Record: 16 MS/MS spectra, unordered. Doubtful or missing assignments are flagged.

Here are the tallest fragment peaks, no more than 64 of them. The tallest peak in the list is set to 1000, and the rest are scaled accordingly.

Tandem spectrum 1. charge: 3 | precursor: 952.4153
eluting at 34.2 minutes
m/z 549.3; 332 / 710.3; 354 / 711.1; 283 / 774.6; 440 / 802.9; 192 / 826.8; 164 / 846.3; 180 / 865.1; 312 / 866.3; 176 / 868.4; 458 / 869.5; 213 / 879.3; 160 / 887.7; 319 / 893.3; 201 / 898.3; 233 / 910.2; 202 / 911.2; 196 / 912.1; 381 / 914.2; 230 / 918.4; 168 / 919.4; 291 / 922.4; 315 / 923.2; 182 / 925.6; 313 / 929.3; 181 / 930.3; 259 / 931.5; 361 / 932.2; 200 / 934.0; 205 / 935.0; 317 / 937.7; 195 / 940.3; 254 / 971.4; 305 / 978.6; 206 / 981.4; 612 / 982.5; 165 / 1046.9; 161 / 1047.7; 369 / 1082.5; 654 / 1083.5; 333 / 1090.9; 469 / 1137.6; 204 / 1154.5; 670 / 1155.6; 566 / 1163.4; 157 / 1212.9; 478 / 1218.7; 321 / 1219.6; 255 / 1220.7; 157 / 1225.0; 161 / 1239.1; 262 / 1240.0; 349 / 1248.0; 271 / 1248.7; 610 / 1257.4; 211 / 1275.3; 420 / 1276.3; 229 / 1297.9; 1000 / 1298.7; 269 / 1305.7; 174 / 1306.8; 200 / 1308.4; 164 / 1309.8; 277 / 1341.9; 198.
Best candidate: TC(+57.02)VADESHAGC(+47.98)EKSLHTLFGDELC(+57.02)K
ID confidence: high, 85%
PTMs: carbamidomethylation on C2, trioxidation on C11 and carbamidomethylation on C24
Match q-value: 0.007
Fragment ions: [(549.3, "y4"), (710.3, "y12^2"), (774.6, "y13^2"), (868.4, "y7"), (869.5, "y7 iso1"), (887.7, "b16^2"), (971.4, "b9"), (978.6, "y17^2"), (981.4, "y8"), (982.5, "y8 iso1"), (1046.9, "y18^2"), (1082.5, "y9"), (1083.5, "y9 iso1"), (1090.9, "y19^2"), (1212.9, "y21^2"), (1218.7, "b22^2"), (1219.6, "y10"), (1220.7, "y10 iso1"), (1248.0, "y22^2"), (1275.3, "b23^2"), (1297.9, "y23^2"), (1308.4, "b12")]

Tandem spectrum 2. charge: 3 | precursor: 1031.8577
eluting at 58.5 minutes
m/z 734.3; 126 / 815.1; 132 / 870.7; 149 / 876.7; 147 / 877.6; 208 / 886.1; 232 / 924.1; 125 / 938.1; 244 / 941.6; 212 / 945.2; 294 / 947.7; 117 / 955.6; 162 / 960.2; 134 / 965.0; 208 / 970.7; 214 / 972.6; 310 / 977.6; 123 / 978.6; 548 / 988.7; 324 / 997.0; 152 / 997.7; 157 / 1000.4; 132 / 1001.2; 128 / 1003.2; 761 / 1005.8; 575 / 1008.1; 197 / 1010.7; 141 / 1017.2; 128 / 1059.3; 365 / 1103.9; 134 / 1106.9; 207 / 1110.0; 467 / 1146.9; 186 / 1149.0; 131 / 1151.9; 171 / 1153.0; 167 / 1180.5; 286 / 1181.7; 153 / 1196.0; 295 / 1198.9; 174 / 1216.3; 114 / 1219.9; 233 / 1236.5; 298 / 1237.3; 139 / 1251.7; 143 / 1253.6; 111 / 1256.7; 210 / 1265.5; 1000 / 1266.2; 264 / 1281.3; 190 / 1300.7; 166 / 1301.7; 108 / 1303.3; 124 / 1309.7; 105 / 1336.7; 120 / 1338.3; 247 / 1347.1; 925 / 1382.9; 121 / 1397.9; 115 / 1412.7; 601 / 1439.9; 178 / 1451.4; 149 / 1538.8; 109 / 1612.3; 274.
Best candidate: AAQMYGINEVYLISHALLETGN(+0.98)GTSQLAK
ID confidence: moderate, 75%
Not ruled out: AAQMYGINEVYLISHALLETGNGTSQ(+0.98)LAK (very low, 5%)
The site of the modification is ambiguous.
Fragment ions, assuming the first: [(938.1, "b17^2"), (977.6, "y10"), (978.6, "b9"), (1059.3, "b19^2"), (1110.0, "b20^2"), (1265.5, "y24^2"), (1336.7, "b12-NH3"), (1347.1, "y25^2"), (1412.7, "y26^2")]

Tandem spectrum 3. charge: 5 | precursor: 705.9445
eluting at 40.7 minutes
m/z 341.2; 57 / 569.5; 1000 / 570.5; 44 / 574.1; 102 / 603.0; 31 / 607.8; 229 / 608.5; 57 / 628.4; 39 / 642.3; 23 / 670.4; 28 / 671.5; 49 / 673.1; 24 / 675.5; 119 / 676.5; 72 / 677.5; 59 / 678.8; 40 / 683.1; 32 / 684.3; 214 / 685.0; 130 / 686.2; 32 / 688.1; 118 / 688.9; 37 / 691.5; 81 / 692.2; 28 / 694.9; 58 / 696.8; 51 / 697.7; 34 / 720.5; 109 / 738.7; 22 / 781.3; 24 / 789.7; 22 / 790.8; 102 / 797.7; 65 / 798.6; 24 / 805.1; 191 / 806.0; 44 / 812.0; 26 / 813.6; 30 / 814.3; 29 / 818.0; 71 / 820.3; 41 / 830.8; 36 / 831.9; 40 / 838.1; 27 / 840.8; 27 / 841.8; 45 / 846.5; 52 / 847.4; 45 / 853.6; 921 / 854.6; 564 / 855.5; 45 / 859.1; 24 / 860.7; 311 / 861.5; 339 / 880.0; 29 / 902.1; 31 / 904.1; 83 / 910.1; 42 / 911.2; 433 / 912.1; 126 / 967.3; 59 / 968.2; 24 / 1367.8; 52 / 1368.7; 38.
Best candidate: SHC(+57.02)IAE(+14.02)VEKDAIPENLPPLTADFAEDKDVC(+57.02)K
ID confidence: very low, 15%
Not ruled out: SHC(+57.02)IAEVE(+14.02)KDAIPENLPPLTADFAEDKDVC(+57.02)K (very low, 10%); SHC(+57.02)IAEVEKD(+14.02)AIPENLPPLTADFAEDKDVC(+57.02)K (very low, 5%)
The site of the modification is ambiguous.
Fragment ions, assuming the first: [(569.5, "y15^3 or b5"), (607.8, "b16^3"), (675.5, "b12-H2O^2"), (684.3, "b12^2 or a6"), (688.1, "y18^3"), (720.5, "y19^3"), (805.1, "y14^2"), (853.6, "y15^2"), (910.1, "y16^2"), (911.2, "b16^2"), (1367.8, "b12"), (1368.7, "b12 iso1")]

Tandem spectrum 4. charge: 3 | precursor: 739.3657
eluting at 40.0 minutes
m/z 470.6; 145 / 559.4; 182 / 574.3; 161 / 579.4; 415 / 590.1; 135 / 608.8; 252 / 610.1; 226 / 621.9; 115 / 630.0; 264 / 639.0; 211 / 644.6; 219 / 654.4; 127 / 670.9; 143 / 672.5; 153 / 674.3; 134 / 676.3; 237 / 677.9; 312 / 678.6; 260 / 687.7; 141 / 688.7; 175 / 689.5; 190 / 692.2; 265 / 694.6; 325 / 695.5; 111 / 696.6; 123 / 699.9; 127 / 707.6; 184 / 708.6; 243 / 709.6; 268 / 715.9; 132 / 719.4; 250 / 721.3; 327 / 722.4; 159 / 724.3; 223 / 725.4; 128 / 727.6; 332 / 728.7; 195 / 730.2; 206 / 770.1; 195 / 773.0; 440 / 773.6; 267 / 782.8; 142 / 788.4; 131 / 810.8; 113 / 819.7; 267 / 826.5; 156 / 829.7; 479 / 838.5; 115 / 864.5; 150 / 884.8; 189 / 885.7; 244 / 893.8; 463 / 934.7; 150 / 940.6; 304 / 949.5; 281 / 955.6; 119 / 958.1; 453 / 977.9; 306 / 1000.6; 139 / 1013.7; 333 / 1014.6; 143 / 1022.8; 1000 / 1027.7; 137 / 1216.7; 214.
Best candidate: ATEEQLKTVM(+15.99)EN(+0.98)FVAFVDK
ID confidence: moderate, 65%
Fragment ions: [(559.4, "b5"), (574.3, "b10^2"), (579.4, "y5"), (608.8, "y10^2"), (639.0, "b11^2"), (654.4, "b6-H2O"), (672.5, "b6"), (678.6, "y6"), (696.6, "b12^2"), (770.1, "b13^2"), (773.0, "y13^2"), (819.7, "b14^2"), (829.7, "y14^2"), (893.8, "y15^2"), (940.6, "y8"), (958.1, "y16^2"), (977.9, "b17^2"), (1000.6, "b9"), (1022.8, "y17^2"), (1216.7, "y10")]

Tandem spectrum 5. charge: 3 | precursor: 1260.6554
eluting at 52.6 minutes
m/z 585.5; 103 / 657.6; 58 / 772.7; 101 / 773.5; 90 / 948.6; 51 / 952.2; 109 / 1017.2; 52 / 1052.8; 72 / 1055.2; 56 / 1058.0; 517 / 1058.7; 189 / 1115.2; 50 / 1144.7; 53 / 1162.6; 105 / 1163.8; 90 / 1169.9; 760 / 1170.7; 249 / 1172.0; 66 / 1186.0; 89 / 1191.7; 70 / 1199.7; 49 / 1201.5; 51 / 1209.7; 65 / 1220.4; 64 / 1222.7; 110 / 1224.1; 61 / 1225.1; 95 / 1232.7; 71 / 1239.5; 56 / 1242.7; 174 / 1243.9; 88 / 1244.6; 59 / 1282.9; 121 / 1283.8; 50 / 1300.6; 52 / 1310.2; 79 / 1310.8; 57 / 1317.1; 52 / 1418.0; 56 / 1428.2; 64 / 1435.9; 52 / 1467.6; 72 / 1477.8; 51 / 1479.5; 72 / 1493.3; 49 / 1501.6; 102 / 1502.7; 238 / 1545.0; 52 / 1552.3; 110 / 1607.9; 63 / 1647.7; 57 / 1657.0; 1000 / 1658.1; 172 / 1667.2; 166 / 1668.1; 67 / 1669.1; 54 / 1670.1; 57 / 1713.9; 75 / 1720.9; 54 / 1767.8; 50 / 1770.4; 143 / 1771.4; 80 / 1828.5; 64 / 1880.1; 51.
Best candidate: KLNIPIVGIVDTNC(+71.04)DPDEIDYVIPANDDAIRAVK
ID confidence: very low, 35%
Fragment ions: [(585.5, "y11^2"), (657.6, "y6"), (772.7, "y7"), (1058.0, "y19^2"), (1115.2, "y20^2"), (1169.9, "y11"), (1170.7, "y11 iso1"), (1282.9, "y12"), (1283.8, "y12 iso1"), (1545.0, "y14"), (1552.3, "b14"), (1607.9, "y29^2"), (1647.7, "y30-H2O^2"), (1667.2, "b15"), (1668.1, "b15 iso1"), (1770.4, "y32^2")]

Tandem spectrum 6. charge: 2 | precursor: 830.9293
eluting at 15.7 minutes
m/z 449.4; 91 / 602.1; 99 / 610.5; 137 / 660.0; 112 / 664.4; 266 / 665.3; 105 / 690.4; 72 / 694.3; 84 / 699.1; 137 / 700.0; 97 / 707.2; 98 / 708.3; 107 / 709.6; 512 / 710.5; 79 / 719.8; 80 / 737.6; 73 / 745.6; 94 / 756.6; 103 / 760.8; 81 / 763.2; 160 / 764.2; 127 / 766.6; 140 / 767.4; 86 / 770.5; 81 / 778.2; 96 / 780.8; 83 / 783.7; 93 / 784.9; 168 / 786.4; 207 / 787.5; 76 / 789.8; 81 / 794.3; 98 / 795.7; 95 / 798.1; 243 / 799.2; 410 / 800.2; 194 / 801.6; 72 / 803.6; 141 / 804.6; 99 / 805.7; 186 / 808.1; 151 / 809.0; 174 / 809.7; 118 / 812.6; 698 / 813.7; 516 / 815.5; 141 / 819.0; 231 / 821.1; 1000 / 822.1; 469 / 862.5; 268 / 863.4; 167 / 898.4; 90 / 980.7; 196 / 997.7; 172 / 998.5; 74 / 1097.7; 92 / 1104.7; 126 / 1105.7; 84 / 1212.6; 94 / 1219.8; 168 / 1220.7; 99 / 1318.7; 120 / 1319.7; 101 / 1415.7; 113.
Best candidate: GADVVN(+0.98)NKVVTNSNTK
ID confidence: moderate, 75%
Not ruled out: GADVVNN(+0.98)KVVTNSNTK (very low, 25%)
The site of the modification is ambiguous.
Fragment ions, assuming the first: [(449.4, "y4"), (610.5, "y11^2"), (660.0, "y12^2"), (664.4, "y6"), (665.3, "y6 iso1"), (709.6, "y13^2"), (799.2, "b8"), (800.2, "b8 iso1"), (862.5, "y8"), (863.4, "y8 iso1"), (898.4, "b9"), (997.7, "b10"), (998.5, "b10 iso1"), (1104.7, "y10"), (1105.7, "y10 iso1"), (1212.6, "b12"), (1219.8, "y11"), (1220.7, "y11 iso1"), (1318.7, "y12"), (1319.7, "y12 iso1")]

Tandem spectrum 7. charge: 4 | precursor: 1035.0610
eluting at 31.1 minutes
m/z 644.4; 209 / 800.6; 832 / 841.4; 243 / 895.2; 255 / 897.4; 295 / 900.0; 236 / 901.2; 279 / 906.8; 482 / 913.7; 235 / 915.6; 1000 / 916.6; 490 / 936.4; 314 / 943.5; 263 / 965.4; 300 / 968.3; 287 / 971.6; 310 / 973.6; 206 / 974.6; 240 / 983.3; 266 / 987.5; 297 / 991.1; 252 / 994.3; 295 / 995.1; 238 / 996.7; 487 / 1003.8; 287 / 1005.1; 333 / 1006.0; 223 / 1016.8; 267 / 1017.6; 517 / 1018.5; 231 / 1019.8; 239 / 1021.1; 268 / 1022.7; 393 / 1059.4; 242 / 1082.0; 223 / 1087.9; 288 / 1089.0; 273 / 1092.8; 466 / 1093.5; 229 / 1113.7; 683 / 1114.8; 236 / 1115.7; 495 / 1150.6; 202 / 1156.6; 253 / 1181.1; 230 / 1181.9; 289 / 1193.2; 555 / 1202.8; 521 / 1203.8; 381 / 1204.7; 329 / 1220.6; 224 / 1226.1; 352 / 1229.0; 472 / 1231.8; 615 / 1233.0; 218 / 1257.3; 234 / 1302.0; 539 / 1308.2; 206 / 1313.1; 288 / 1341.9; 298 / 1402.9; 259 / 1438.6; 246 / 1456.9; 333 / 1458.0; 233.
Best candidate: AYLVDTAKPTPTPTPKPSTPTTNNKLTVSSLN(+0.98)GVAQINAK
ID confidence: high, 85%
PTMs: deamidation on N32
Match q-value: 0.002
Fragment ions: [(644.4, "y6"), (800.6, "y8"), (915.6, "y9"), (916.6, "y9 iso1"), (1092.8, "y32^3"), (1113.7, "b32^3"), (1115.7, "y11"), (1181.9, "b23-H2O^2"), (1202.8, "y12"), (1203.8, "y12 iso1"), (1229.0, "y24^2"), (1402.9, "y14"), (1456.9, "b14"), (1458.0, "b14 iso1")]

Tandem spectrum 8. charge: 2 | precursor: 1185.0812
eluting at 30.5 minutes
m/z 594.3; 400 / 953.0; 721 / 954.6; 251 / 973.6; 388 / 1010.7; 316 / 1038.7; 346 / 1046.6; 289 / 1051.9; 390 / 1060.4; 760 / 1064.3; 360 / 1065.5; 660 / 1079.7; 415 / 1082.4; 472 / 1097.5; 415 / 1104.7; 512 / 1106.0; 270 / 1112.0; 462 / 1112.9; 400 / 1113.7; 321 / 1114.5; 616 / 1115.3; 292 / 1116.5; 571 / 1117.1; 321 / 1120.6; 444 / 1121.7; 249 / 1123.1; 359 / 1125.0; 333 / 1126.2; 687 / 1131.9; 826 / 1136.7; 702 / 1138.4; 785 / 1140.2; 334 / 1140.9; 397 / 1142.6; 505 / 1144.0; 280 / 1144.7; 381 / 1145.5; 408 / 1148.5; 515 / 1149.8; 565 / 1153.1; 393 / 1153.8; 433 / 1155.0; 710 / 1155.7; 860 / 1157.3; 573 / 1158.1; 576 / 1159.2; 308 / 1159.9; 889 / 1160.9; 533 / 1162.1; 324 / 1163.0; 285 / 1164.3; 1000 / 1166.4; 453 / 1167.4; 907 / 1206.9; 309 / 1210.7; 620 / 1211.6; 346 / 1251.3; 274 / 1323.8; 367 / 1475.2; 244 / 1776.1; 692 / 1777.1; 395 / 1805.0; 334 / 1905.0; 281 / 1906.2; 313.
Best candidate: HLVDEPQNLIKQNC(+57.02)DQFE(+14.02)K
ID confidence: moderate, 75%
Not ruled out: HLVDEPQNLIKQNC(+57.02)D(+14.02)QFEK (very low, 5%)
The site of the modification is ambiguous.
Fragment ions, assuming the first: [(594.3, "b5"), (953.0, "y15^2"), (954.6, "y7"), (1010.7, "y16^2"), (1046.6, "b9"), (1060.4, "y17^2"), (1082.4, "y8"), (1159.9, "b10"), (1160.9, "b10 iso1"), (1210.7, "y9"), (1211.6, "y9 iso1"), (1323.8, "y10"), (1776.1, "y14"), (1777.1, "y14 iso1"), (1805.0, "b15"), (1905.0, "y15"), (1906.2, "y15 iso1")]

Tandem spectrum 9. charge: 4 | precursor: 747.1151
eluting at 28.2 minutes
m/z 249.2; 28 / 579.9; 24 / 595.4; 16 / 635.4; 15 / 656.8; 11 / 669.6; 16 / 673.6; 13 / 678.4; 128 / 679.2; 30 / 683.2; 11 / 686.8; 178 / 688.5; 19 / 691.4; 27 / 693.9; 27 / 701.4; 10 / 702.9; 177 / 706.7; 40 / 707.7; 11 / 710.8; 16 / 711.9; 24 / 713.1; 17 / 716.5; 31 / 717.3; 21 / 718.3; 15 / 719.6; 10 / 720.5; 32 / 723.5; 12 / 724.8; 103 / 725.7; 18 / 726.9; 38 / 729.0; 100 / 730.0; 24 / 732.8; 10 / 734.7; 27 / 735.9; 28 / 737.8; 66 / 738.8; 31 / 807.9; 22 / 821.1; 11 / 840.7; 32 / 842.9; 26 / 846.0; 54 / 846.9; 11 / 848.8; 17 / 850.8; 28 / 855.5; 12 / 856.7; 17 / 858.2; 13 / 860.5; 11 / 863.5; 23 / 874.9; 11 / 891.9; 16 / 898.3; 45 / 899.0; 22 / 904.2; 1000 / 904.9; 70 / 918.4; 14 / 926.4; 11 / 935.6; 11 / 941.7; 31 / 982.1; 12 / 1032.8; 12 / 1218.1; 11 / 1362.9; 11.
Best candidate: YIC(+71.04)ENQDSISSKLKEC(+57.02)C(+57.02)EKPLLEK
ID confidence: very low, 30%
Fragment ions: [(249.2, "a2"), (720.5, "b12^2"), (846.0, "y21^3"), (904.2, "y22^3 or b22^3")]

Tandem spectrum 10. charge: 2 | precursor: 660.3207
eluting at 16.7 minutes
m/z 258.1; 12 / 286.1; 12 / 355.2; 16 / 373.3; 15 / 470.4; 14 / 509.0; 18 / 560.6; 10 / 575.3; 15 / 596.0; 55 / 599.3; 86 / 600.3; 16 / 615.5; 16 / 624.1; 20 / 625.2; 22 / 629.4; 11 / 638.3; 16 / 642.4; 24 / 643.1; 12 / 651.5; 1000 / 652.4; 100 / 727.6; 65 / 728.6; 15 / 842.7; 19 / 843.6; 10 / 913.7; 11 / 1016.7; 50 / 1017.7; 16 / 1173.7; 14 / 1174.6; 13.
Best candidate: E(+14.02)C(+57.02)C(+57.02)EKPLLEK
ID confidence: very low, 35%
Fragment ions: [(599.3, "y5"), (600.3, "y5 iso1"), (651.5, "precursor-H2O^2"), (727.6, "y6"), (728.6, "y6 iso1"), (1016.7, "y8"), (1017.7, "y8 iso1"), (1173.7, "b9"), (1174.6, "b9 iso1")]

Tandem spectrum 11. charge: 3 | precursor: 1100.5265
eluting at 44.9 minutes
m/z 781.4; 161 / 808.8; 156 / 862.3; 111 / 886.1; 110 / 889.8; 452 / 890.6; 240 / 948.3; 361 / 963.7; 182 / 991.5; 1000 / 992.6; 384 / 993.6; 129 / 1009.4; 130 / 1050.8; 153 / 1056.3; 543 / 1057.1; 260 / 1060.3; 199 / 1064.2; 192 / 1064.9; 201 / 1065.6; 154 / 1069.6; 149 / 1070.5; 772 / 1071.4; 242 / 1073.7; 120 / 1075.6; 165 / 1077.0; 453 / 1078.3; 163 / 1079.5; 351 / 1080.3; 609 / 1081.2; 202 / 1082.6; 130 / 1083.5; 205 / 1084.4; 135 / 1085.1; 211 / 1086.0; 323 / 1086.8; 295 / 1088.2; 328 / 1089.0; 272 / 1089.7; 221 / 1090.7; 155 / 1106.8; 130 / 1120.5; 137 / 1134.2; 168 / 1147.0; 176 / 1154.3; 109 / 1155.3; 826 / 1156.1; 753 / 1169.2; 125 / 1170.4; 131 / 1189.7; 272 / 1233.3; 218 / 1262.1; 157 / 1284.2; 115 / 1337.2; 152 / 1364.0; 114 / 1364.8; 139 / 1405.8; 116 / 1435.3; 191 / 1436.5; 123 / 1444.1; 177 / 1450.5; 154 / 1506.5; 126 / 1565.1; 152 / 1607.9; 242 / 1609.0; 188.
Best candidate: VGTRC(+57.02)C(+57.02)TKPESERMPC(+71.04)TEDYLSLILNR
ID confidence: moderate, 70%
Fragment ions: [(781.4, "b13^2"), (948.3, "y15^2"), (963.7, "b8"), (991.5, "y8"), (992.6, "y8 iso1"), (1056.3, "y17^2"), (1106.8, "y9"), (1120.5, "y18^2"), (1155.3, "b19^2"), (1169.2, "y19^2"), (1189.7, "b10"), (1233.3, "y20^2"), (1364.0, "y22^2"), (1405.8, "b12"), (1444.1, "y23^2"), (1506.5, "b25^2"), (1607.9, "y13"), (1609.0, "y13 iso1")]

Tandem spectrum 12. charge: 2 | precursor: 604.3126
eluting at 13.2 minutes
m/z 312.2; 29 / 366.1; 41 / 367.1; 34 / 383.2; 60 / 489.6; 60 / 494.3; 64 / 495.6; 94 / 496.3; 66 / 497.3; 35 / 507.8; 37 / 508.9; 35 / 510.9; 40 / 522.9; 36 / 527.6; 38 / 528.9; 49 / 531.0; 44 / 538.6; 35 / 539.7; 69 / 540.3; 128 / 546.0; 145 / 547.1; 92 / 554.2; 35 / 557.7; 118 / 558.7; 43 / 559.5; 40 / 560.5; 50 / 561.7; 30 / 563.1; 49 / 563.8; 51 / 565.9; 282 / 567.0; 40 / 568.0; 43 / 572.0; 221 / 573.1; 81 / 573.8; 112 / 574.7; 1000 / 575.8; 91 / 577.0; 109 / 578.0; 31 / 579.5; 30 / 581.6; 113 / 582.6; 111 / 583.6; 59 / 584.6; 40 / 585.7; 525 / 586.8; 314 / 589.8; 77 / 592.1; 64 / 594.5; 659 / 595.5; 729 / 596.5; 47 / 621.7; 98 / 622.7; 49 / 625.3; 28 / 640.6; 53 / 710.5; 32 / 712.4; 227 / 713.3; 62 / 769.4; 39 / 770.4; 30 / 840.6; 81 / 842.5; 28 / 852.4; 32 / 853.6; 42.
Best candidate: no confident match

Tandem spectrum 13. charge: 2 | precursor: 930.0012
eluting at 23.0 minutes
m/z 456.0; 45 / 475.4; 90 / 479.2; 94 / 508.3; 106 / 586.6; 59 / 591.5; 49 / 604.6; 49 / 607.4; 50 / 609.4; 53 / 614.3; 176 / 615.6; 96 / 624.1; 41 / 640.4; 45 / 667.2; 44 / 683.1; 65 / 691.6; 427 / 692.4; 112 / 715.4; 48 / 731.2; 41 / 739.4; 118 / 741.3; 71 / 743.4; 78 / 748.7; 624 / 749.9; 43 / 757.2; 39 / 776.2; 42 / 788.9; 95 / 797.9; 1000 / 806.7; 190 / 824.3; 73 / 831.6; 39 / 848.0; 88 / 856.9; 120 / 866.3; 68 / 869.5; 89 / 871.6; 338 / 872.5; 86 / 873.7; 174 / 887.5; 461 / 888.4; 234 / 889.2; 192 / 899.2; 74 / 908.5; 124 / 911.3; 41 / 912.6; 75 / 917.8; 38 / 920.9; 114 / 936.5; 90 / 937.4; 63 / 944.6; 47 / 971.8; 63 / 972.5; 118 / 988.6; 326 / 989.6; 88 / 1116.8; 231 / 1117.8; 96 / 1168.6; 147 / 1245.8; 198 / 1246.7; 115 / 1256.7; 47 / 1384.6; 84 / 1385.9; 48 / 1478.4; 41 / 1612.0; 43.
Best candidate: LC(+47.98)VLHEKTPVSEKVTK
ID confidence: high, 90%
PTMs: trioxidation on C2
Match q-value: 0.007
Fragment ions: [(475.4, "y4"), (604.6, "y5"), (614.3, "b5"), (691.6, "y6"), (692.4, "y6 iso1"), (715.4, "a6"), (739.4, "y13-H2O^2"), (743.4, "b6"), (748.7, "y13^2"), (797.9, "y14^2"), (806.7, "b14^2"), (856.9, "b15^2"), (869.5, "y8-H2O"), (871.6, "b7"), (872.5, "b7 iso1"), (873.7, "y15^2"), (887.5, "y8"), (888.4, "y8 iso1"), (920.9, "precursor-H2O^2"), (944.6, "a8"), (972.5, "b8"), (988.6, "y9"), (989.6, "y9 iso1"), (1116.8, "y10"), (1117.8, "y10 iso1"), (1168.6, "b10"), (1245.8, "y11"), (1246.7, "y11 iso1"), (1384.6, "b12"), (1612.0, "b14")]

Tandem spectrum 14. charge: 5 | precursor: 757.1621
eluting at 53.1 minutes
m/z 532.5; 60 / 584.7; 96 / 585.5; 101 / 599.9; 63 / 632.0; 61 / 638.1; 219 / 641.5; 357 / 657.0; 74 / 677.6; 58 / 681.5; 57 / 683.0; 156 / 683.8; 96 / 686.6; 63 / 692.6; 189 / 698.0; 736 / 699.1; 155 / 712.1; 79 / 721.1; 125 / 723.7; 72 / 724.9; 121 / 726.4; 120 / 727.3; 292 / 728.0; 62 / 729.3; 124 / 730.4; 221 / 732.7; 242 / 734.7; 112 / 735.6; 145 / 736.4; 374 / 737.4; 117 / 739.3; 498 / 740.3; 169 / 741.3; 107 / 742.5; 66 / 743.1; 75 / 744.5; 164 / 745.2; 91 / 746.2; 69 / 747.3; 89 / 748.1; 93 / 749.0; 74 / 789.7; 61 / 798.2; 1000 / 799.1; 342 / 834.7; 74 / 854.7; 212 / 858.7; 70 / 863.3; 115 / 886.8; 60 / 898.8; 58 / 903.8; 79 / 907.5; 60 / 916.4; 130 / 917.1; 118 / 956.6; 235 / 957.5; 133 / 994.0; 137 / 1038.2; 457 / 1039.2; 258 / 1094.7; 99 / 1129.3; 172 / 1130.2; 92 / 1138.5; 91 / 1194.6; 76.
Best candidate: no reliable match

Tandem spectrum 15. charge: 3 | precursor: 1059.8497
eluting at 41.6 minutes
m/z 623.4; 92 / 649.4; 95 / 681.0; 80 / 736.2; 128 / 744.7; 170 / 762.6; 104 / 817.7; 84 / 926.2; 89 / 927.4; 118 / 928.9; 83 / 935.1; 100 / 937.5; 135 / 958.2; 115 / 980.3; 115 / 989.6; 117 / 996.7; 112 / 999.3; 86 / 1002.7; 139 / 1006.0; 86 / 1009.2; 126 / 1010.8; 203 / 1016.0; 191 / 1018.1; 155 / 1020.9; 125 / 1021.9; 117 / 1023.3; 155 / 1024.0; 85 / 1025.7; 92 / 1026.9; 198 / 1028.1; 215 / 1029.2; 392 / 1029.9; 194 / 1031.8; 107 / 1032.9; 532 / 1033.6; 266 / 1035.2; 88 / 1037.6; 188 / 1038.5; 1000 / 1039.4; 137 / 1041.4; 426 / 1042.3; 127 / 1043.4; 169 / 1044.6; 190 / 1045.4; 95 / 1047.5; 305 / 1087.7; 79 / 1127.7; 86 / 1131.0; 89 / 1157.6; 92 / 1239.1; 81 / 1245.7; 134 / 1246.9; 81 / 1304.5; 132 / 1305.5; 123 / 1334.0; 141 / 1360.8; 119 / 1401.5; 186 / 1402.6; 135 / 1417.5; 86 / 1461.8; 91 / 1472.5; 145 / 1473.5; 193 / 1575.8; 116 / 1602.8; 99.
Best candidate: M(+15.99)IDHGMNNVEFIAINTDGQALNLSKAESK as its M+1 isotope
ID confidence: low, 50%
Not ruled out: MIDHGM(+15.99)NNVEFIAINTDGQALNLSKAESK as its M+1 isotope (low, 40%)
The site of the modification is ambiguous.
Fragment ions, assuming the first: [(623.4, "y12^2"), (649.4, "y6"), (681.0, "y13^2"), (762.6, "y7"), (937.5, "y18^2"), (989.6, "y9"), (1010.8, "y19^2 or y28^3"), (1157.6, "b10"), (1245.7, "y12"), (1304.5, "b11 or y24^2"), (1360.8, "y13"), (1401.5, "y26^2"), (1417.5, "b12"), (1461.8, "y14"), (1472.5, "b27^2"), (1575.8, "y15")]

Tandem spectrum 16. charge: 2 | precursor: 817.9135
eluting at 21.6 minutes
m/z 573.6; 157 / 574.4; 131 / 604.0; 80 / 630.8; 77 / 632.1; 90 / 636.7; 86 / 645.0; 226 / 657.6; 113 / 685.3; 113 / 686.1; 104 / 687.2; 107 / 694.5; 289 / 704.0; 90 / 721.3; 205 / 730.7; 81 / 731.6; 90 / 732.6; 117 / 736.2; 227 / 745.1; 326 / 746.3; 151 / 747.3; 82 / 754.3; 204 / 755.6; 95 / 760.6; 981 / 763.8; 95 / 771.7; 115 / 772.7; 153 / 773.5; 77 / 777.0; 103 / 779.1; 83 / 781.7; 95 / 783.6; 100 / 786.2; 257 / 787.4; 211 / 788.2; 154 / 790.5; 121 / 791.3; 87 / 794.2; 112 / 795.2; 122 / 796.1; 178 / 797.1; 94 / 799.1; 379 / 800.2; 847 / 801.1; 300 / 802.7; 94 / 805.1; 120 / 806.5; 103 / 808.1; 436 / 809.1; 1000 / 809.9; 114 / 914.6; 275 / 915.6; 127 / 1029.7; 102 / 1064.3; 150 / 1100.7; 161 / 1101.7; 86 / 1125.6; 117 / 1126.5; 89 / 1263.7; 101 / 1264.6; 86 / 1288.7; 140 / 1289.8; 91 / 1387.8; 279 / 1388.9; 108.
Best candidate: N(+0.98)GAKYADRTFYVTK
ID confidence: high, 95%
PTMs: deamidation on N1
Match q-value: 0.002
Fragment ions: [(745.1, "b13^2"), (760.6, "y13^2"), (809.1, "precursor-H2O^2"), (914.6, "y7"), (915.6, "y7 iso1"), (1029.7, "y8"), (1100.7, "y9"), (1101.7, "y9 iso1"), (1125.6, "b10"), (1126.5, "b10 iso1"), (1263.7, "y10"), (1264.6, "y10 iso1"), (1288.7, "b11"), (1289.8, "b11 iso1"), (1387.8, "b12"), (1388.9, "b12 iso1")]

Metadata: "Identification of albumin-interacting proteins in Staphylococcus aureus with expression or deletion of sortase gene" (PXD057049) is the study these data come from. Taxon: Staphylococcus aureus. Sample conditions: genotype: wild type; treatment: albumin bait; extract: albumin pull-down. The proteins were cleaved with trypsin. Setup: LTQ Orbitrap Elite, CID. Fragment masses are of low resolution, good to about 0.5 m/z.